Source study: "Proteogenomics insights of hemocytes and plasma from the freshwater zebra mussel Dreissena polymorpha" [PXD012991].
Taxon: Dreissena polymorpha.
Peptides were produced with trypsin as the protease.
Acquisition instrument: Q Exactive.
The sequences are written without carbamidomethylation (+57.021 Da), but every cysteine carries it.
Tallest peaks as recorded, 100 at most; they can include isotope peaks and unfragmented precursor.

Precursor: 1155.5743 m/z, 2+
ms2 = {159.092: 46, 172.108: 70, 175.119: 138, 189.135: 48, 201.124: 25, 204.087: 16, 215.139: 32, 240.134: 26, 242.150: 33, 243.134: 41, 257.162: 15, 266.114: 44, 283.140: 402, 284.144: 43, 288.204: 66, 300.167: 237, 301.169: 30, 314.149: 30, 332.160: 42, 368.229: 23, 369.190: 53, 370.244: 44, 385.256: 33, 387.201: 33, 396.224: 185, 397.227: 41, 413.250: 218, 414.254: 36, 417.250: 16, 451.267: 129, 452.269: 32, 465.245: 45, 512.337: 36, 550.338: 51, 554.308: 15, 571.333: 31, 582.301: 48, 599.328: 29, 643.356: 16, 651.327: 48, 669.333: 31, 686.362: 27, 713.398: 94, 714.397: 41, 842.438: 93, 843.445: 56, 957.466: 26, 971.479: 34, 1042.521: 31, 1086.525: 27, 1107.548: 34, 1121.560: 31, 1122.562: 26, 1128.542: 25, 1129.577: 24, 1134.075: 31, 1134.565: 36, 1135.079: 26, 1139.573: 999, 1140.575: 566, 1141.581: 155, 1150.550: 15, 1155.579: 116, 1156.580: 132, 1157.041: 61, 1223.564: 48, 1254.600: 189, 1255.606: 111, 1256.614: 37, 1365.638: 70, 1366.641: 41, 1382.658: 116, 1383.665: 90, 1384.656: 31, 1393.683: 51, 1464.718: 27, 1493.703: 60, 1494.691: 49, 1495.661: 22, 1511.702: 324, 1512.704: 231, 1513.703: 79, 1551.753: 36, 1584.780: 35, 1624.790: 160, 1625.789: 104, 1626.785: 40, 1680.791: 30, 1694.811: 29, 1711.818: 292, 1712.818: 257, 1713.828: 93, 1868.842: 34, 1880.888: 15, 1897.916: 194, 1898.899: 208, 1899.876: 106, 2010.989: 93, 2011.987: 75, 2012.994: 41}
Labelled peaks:
* 175.119 = y1+
* 288.204 = y2+
* 451.267 = y3+
* 550.338 = y4+
* 713.398 = y5+
* 842.438 = y6+
* 971.479 = y7+
* 1042.521 = y8+
* 1139.573 = y9+
* 1254.600 = y10+
* 1382.658 = y11+
* 1511.702 = y12+
* 1624.790 = y13+
* 1711.818 = y14+
* 2010.989 = y16+
* 300.167 = b2+
* 413.250 = b3+
* 599.328 = b4+
* 686.362 = b5+
* 1121.560 = y9-H2O+
* 1365.638 = y11-NH3+
* 1493.703 = y12-H2O+
* 283.140 = b2-NH3+
* 396.224 = b3-NH3+
* 582.301 = b4-NH3+
* 669.333 = b5-NH3+
* 385.256 = a3+
* 571.333 = a4+
* 1155.579 = parent++
* 201.124 = SI internal
* 215.139 = IE-CO internal
* 242.150 = QI internal
* 243.134 = IE internal
* 369.190 = IWS-H2O internal
* 387.201 = IWS internal
* 159.092 = Imm-W
* 284.144 = b2-NH3+ M+1
* 301.169 = b2+ M+1
* 397.227 = b3-NH3+ M+1
* 414.254 = b3+ M+1
* 452.269 = y3+ M+1
* 714.397 = y5+ M+1
* 843.445 = y6+ M+1
* 1122.562 = y9-H2O+ M+1
* 1140.575 = y9+ M+1
* 1141.581 = y9+ M+2
* 1255.606 = y10+ M+1
* 1256.614 = y10+ M+2
* 1366.641 = y11-NH3+ M+1
* 1383.665 = y11+ M+1
* 1512.704 = y12+ M+1
* 1513.703 = y12+ M+2
* 1625.789 = y13+ M+1
* 1626.785 = y13+ M+2
* 1712.818 = y14+ M+1
* 1713.828 = y14+ M+2
* 2011.987 = y16+ M+1
* 2012.994 = y16+ M+2
Hits:
1. K[+43.0058]QIWSIEQDPAEEYVYIR - 90%
Modifications: carbamylation on K1; Calculated monoisotopic mass: 2309.1328 Da; Intensity explained: 78%; Protein match: Fascin (DPMN_023724, A0A9D4LMM8); Location: 47-64; Species: Dreissena polymorpha; Observed mass: 2309.134 Da